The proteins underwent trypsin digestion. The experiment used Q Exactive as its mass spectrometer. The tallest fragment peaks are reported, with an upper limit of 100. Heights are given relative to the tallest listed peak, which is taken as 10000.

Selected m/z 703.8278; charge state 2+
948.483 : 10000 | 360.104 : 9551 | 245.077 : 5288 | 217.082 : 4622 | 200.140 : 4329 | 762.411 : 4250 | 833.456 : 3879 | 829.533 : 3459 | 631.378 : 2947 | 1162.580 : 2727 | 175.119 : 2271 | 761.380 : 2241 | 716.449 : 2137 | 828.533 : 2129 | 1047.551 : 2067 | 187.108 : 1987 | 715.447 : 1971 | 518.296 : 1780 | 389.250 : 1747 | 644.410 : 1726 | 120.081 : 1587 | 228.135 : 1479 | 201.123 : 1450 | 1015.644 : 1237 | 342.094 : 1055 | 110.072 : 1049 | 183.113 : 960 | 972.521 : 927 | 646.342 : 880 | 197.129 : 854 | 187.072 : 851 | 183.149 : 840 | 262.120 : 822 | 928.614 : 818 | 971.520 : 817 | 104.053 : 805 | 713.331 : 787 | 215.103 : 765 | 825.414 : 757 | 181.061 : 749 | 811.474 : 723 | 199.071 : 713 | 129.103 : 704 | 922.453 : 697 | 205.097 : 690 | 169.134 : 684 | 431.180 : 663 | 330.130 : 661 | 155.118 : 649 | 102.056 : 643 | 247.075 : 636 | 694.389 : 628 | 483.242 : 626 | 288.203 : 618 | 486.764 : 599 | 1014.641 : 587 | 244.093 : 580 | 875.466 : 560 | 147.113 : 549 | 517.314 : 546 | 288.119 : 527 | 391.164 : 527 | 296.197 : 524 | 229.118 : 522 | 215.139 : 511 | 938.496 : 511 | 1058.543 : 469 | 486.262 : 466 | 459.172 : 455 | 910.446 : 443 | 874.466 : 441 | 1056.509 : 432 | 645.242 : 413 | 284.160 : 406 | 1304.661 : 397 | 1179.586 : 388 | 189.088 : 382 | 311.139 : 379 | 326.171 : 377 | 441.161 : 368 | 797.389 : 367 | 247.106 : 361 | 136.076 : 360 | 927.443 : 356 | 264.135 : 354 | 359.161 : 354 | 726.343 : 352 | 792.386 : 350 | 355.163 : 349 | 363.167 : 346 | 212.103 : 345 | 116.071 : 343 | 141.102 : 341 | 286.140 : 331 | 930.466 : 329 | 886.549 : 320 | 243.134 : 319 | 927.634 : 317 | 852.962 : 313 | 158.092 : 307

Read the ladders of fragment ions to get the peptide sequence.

Precursor m/z 703.8278, charge 2+, neutral mass 1405.641 Da.

With water plus a proton (19.018) as the starting point, the y ladder from the C-terminus reads:
y1 175.119: +156.101 = R
y2 288.203: +113.084 = L/I
y3 389.250: +101.047 = T
y4 518.296: +129.046 = E
y5 631.378: +113.082 = L/I
y7 833.456: +202.078 = a gap (could be A + M, or D + S, or T + T, in either order)
y8 948.483: +115.027 = D
y9 1047.551: +99.068 = V
y10 1162.580: +115.029 = D
Step from the final y ion to the whole peptide (MH+): 244.07 = a gap (could be D + E, or M(+15.99) + P, in either order)

With a proton (1.007) as the starting point, the b ladder from the N-terminus reads:
b2 245.077: +244.070 = a gap (could be D + E, or M(+15.99) + P, in either order)
b3 360.104: +115.027 = D
b4 459.172: +99.068 = V
b ion 645.242: +186.070 = a gap (could be W, or A + D, or E + G, in either order)

Given the precursor mass, the b ion at 645.242 and the y ion at 833.456 break bonds that are 71.04 apart: A
Given the precursor mass, the b ion at 645.242 and the y ion at 631.378 break bonds that are 131.04 apart: M

Sequence with mass gaps: <gap 244.070>DVDAMLETLR. L = Leu or Ile.

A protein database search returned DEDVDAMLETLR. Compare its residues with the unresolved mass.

DE accounts for the 244.070 gap (calc. 244.070).
Whole peptide: calculated 1405.640 Da, measured 1405.641.

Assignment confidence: very high
Matched peaks: immonium E 102.056, immonium M 104.053, y1-NH3 158.092, y1 175.119, internal DA 187.072, internal DV-CO 187.108, internal TL-H2O 197.129, internal DV 215.103, internal TL 215.139, a2 217.082, internal LE 243.134, b2 245.077, internal VDA 286.140, y2 288.203, internal DVD 330.130, b3-H2O 342.094, b3 360.104, y3 389.250, a4 431.180, b4-H2O 441.161, b4 459.172, y4 518.296, y5 631.378, b6 645.242, y7 833.456, y8-H2O 930.466, y8 948.483, y9 1047.551, y10 1162.580
Apparently also in the isolation window: FGGESVLAGSIIVR, 2+, precursor 702.90. Ions: b2 205.097, b3 262.120, b4 391.164, y6 644.410, y7 715.447, b8 761.380, y8 828.533, y10 1014.641